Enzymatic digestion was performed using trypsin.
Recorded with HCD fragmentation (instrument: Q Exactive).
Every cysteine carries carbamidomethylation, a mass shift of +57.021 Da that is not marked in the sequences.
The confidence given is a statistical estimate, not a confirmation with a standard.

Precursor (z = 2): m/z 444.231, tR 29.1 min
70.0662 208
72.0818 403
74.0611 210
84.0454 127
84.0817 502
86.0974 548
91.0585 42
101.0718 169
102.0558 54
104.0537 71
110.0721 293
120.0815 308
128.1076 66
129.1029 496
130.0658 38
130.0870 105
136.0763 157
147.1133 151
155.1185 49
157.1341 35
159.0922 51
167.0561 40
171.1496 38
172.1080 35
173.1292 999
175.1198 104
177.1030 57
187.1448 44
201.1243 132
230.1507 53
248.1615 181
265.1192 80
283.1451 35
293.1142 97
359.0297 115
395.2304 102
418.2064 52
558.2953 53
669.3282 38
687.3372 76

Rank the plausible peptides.
TVEYFTK
Match probability: 99%
Not ruled out: none in contention

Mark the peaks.
- a2, 173.1292
- immonium K-17, 84.0817
- y1-18, 129.1029
- immonium V, 72.0818
- immonium F, 120.0815
- a1, 74.0611
- y2, 248.1615
- immonium Y, 136.0763
- y1, 147.1133
- b2, 201.1243
- immonium E-18, 84.0454
- y1-17, 130.0870
- y3, 395.2304
- int EY, 293.1142
- int EY-28, 265.1192
- y5, 687.3372
- immonium E, 102.0558
- y2-18, 230.1507
- y4, 558.2953
- y5-18, 669.3282

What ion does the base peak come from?
At m/z 173.1292 the ion is a2, which denotes the first 2 residues (TV), charge 1+, minus CO.